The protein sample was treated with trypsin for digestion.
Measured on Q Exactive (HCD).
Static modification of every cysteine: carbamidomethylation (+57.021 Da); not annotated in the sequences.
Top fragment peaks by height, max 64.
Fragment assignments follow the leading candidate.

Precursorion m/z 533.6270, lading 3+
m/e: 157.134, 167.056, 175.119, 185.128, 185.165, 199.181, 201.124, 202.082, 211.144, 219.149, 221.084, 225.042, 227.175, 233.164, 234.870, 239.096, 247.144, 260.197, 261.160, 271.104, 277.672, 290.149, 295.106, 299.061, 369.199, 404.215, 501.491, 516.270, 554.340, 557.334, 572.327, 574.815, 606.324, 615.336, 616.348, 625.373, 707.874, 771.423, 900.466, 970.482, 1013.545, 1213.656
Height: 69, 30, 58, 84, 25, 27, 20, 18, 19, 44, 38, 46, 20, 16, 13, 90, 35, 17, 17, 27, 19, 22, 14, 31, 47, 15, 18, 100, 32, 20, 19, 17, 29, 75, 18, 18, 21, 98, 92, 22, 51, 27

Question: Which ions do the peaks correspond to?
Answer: y1 +R (175.12), y3 +GH (369.20), y4 +F (516.27), y5 +V (615.34), y7 +GV (771.42), y8 +E (900.47), y9 +L (1013.55), y11 +SL (1213.66), y13++ +SN (707.87), b2 +LA (185.13), a2 (157.13), LL-CO internal (199.18), SL internal (201.12), SN internal (202.08), VF-CO internal (219.15), LL internal (227.18), VF internal (247.14)

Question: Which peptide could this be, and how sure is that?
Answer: LASNSLLEGVVFGHR
Match probability: 0.99